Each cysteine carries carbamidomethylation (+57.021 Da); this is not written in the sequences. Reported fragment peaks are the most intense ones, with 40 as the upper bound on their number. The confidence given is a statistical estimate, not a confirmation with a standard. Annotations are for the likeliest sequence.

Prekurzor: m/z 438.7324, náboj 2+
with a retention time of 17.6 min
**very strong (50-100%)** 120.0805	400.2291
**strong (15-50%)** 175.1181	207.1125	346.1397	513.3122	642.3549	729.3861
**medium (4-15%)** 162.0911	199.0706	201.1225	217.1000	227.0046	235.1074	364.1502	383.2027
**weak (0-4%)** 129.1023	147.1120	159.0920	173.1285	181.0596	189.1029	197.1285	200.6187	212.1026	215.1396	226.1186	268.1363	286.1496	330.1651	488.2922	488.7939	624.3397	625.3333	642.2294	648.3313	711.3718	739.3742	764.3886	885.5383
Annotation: {"175.1181": "y1", "400.2291": "y3", "513.3122": "y4", "642.3549": "y5", "729.3861": "y6", "235.1074": "b2", "364.1502": "b3", "286.1496": "y2-17", "383.2027": "y3-17", "624.3397": "y5-18", "625.3333": "y5-17", "711.3718": "y6-18", "346.1397": "b3-18", "207.1125": "a2", "226.1186": "PQ internal", "330.1651": "SEI internal", "120.0805": "Imm-F"}
Shortlist: {"FSEIPQR": "99%"}
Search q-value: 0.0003
Measured neutral mass: 875.450 Da

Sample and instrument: This one is from Homo sapiens. The sample was digested using trypsin. Setup: Orbitrap Exploris 480, HCD.